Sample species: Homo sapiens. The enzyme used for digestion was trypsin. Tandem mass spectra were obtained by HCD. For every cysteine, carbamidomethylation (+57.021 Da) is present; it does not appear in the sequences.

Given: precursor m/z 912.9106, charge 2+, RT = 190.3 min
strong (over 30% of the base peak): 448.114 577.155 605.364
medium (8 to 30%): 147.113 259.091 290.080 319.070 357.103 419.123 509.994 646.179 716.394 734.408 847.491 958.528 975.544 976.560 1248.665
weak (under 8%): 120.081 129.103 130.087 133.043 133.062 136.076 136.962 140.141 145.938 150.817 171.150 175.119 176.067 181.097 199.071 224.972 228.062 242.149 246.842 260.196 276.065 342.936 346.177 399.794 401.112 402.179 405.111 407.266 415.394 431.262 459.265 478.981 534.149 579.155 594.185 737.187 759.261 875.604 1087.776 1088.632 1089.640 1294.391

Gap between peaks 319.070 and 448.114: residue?
A gap of 129.044 fits glutamate (E), residue mass 129.043.

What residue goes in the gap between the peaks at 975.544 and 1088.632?
The distance between the peaks is 113.088, which fits the residue mass of leucine or isoleucine (L/I), 113.084.

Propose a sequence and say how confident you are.
(+43.01)-DCEECIQLEPTFIK [99%]

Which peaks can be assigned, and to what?
147.113 = y1+ | 260.196 = y2+ | 407.266 = y3+ | 605.364 = y5+ | 734.408 = y6+ | 847.491 = y7+ | 975.544 = y8+ | 1088.632 = y9+ | 1248.665 = y10+ | 319.070 = b2+ | 448.114 = b3+ | 577.155 = b4+ | 737.187 = b5+ | 129.103 = y1-H2O+ | 130.087 = y1-NH3+ | 716.394 = y6-H2O+ | 958.528 = y8-NH3+ | 242.149 = IQ internal | 259.091 = EE internal | 290.080 = CE internal | 346.177 = PTF internal | 401.112 = CEE-H2O internal | 402.179 = CIQ internal | 419.123 = CEE internal | 579.155 = CEEC internal | 120.081 = immonium F | 133.043 = immonium C(cam) | 1089.640 = y9+ M+1

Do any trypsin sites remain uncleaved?
None.

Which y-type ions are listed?
y1, y2, y3, y5, y6, y7, y8, y9 and y10.

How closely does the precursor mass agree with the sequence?
From the calculated m/z, 912.9108, an error of -0.2 ppm follows.